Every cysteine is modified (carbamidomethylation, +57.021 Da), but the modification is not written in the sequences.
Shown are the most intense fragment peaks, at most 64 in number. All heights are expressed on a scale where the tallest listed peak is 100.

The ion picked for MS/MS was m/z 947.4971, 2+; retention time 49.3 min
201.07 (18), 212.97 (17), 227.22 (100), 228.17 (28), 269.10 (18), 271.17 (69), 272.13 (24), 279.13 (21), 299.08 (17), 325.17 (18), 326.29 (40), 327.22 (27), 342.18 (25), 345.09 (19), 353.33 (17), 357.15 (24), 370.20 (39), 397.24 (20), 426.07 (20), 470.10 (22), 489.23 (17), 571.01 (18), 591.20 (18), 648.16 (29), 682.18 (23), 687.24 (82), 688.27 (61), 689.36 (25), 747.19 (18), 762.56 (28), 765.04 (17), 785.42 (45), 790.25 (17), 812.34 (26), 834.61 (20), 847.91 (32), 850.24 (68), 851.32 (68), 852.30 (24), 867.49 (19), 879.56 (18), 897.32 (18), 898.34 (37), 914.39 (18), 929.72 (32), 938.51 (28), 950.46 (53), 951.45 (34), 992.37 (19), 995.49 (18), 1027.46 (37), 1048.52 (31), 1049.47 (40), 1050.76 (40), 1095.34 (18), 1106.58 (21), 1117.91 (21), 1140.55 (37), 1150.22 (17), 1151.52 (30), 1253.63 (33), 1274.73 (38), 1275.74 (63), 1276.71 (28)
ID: AQAVVGDLLELHCEALR, 99%
PTMs: only the fixed ones
Formula: C81H136N24O26S
Precursor mass error: +1.0 ppm
Matched intensity: 24%
Backbone bonds with an ion: 9 of 16
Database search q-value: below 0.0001
Protein: Fc receptor-like protein 5 (FCRL5, Q96RD9)
Position in protein: 668-684
Observed mass: 1892.980 Da
Peaks accounted for:
648.16,y(5)
785.42,y(6) +H
898.34,y(7) +L
1027.46,y(8) +E
1140.55,y(9) +L
571.01,y(9)^2
1253.63,y(10) +L
812.34,y(14)^2
847.91,y(15)^2 +A
271.17,b(3) +AQA
370.20,b(4) +V
867.49,b(9)
342.18,a(4) or y(3)-17
938.51,p-18^2

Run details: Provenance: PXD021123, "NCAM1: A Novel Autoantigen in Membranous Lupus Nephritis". Species of origin: Homo sapiens. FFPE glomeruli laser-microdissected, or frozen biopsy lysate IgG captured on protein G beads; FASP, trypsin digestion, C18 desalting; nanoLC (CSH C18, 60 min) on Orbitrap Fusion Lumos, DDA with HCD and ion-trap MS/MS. Enzymatic digestion was performed using trypsin. The data come from Orbitrap Fusion Lumos. Fragment m/z values are accurate only to about 0.5.